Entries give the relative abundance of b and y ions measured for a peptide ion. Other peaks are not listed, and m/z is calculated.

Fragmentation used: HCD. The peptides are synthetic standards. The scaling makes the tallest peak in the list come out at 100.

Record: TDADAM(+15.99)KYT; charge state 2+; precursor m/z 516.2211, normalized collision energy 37
120.066 ... 20.0 <y1+>, 217.082 ... 100.0 <b2+>, 283.129 ... 7.0 <y2+>, 288.119 ... 9.0 <b3+>, 315.152 ... 1.0 <y5++>,
403.146 ... 4.0 <b4+>, 411.224 ... 24.0 <y3+>, 474.183 ... 4.0 <b5+>, 558.259 ... 7.0 <y4+>, 621.218 ... 3.0 <b6+>,
629.296 ... 8.0 <y5+>, 744.323 ... 7.0 <y6+>, 815.360 ... 7.0 <y7+>, 912.377 ... 2.0 <b8+>, 930.387 ... 3.0 <y8+>

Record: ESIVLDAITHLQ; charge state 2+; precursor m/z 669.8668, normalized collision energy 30
147.076 ... 43.2 <y1+>, 217.082 ... 40.0 <b2+>, 330.166 ... 82.1 <b3+>, 397.219 ... 41.1 <y3+>, 429.234 ... 32.6 <b4+>,
498.267 ... 29.5 <y4+>, 542.318 ... 10.5 <b5+>, 611.351 ... 20.0 <y5+>, 682.388 ... 30.5 <y6+>, 797.415 ... 68.4 <y7+>,
910.499 ... 100.0 <y8+>, 1009.568 ... 49.5 <y9+>

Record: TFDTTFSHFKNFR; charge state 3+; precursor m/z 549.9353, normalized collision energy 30
249.123 ... 12.0 <b2+>, 322.187 ... 1.0 <y2+>, 364.150 ... 3.0 <b3+>, 424.730 ... 5.0 <y6++>, 436.230 ... 4.0 <y3+>,
468.246 ... 6.0 <y7++>, 541.780 ... 9.0 <y8++>, 564.325 ... 6.0 <y4+>, 592.304 ... 13.0 <y9++>, 642.828 ... 28.0 <y10++>,
700.341 ... 100.0 <y11++>, 711.394 ... 9.0 <y5+>, 773.875 ... 13.0 <y12++>, 848.453 ... 7.0 <y6+>, 935.485 ... 8.0 <y7+>,
1082.553 ... 3.0 <y8+>

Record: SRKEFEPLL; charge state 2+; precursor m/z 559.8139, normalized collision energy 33
132.102 ... 6.0 <y1+>, 244.140 ... 3.0 <b2+>, 245.186 ... 9.0 <y2+>, 324.677 ... 2.0 <b5++>, 342.239 ... 24.0 <y3+>,
372.235 ... 3.0 <b3+>, 389.198 ... 9.0 <b6++>, 437.725 ... 100.0 <b7++>, 494.267 ... 44.0 <b8++>, 501.278 ... 9.0 <b4+>,
648.346 ... 9.0 <b5+>, 777.389 ... 71.0 <b6+>, 874.442 ... 2.0 <b7+>, 987.526 ... 6.0 <b8+>

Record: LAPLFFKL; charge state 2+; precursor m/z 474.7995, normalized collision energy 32
132.102 ... 12.0 <y1+>, 185.128 ... 30.0 <b2+>, 260.197 ... 38.0 <y2+>, 282.181 ... 3.0 <b3+>, 382.739 ... 100.0 <y6++>,
407.265 ... 25.0 <y3+>, 418.257 ... 2.0 <y7++>, 554.334 ... 65.0 <y4+>, 667.418 ... 35.0 <y5+>, 764.471 ... 44.0 <y6+>,
835.508 ... 6.0 <y7+>

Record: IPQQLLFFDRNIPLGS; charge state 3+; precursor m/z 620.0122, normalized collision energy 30
106.050 ... 29.0 <y1+>, 163.071 ... 35.0 <y2+>, 211.144 ... 25.0 <b2+>, 339.203 ... 7.0 <b3+>, 373.208 ... 35.0 <y4+>,
467.261 ... 18.0 <b4+>, 580.345 ... 17.0 <b5+>, 629.851 ... 6.0 <b10++>, 686.872 ... 100.0 <b11++>, 693.429 ... 9.0 <b6+>,
743.414 ... 74.0 <b12++>, 791.941 ... 15.0 <b13++>, 848.483 ... 10.0 <b14++>, 871.463 ... 6.0 <y8+>, 1372.737 ... 9.0 <b11+>,
1485.821 ... 5.0 <b12+>